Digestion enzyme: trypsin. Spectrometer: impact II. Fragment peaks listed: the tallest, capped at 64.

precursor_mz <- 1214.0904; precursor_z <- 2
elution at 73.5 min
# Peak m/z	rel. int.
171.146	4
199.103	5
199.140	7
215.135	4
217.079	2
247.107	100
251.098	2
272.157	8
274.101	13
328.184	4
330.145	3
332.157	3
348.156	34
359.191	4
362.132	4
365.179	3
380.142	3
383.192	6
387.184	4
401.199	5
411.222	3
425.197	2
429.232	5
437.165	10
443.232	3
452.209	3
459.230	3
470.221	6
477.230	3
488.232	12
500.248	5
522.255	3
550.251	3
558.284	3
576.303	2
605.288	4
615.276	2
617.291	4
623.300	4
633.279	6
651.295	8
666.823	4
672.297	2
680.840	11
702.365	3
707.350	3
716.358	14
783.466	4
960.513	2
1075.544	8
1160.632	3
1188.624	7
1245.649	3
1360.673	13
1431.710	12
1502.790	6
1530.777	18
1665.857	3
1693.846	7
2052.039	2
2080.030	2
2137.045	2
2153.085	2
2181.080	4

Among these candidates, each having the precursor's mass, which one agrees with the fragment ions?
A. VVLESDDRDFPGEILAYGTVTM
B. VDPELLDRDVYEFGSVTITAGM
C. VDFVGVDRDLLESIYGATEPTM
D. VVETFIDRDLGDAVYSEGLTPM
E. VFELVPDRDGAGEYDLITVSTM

VVETFIDRDLGDAVYSEGLTPM, labeled D. Matched fragment ions of the b and y series: 1 for A, 1 for B, 2 for C, 18 for D and 1 for E.

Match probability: 99%
Fragment annotation: 171.146 a2, 199.140 b2, 247.107 y2, 274.101 SEG internal, 328.184 b3, 330.145 y3-H2O, 348.156 y3, 362.132 YSE-H2O internal, 380.142 YSE internal, 411.222 b4-H2O, 429.232 b4, 437.165 YSEG internal, 443.232 y4-H2O, 477.230 VETF internal, 500.248 y5-H2O, 558.284 b5-H2O, 576.303 b5, 680.840 b12 2+, 707.350 b13-H2O 2+, 716.358 b13 2+, 960.513 b8, 1075.544 b9, 1160.632 a10, 1188.624 b10, 1245.649 b11, 1360.673 b12, 1431.710 b13, 1502.790 a14, 1530.777 b14, 1665.857 a15, 1693.846 b15, 2052.039 a19, 2080.030 b19, 2153.085 a20, 2181.080 b20